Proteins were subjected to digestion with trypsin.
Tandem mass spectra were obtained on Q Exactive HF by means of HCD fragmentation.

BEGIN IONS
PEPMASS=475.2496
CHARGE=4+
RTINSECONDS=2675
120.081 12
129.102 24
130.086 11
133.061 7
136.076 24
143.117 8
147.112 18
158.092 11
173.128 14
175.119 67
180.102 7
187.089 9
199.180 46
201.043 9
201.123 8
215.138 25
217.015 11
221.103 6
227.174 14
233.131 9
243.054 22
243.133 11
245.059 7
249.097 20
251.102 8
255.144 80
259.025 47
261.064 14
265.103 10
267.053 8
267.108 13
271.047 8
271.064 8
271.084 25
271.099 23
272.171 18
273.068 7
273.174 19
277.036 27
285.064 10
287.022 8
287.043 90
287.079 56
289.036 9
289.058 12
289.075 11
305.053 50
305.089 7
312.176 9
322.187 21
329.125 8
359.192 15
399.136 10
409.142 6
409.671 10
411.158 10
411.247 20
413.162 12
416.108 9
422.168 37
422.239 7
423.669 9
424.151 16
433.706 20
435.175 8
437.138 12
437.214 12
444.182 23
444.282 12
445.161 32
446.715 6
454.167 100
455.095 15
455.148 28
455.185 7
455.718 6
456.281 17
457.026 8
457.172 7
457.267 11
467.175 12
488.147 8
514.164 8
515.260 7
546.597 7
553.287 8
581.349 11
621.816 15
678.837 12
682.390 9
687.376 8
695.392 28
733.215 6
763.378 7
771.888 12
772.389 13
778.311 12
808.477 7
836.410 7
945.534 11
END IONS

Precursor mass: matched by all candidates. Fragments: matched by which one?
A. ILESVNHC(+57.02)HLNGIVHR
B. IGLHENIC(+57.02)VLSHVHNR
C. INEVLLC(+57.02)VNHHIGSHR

Option A: ILESVNHC(+57.02)HLNGIVHR. How many b and y ions match? 13 for A, 1 for B and 2 for C.

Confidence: confident, 99%
Peak identities: 158.092 [y1-NH3], 175.119 [y1], 199.180 [a2], 227.174 [b2], 312.176 [y2], 411.247 [y3], 553.287 [y9^2+], 581.349 [y5], 621.816 [y10^2+], 678.837 [y11^2+], 695.392 [y6], 763.378 [y13-NH3^2+], 771.888 [y13^2+], 772.389 [y13^2+ M+1], 808.477 [y7], 836.410 [y14^2+], 945.534 [y8]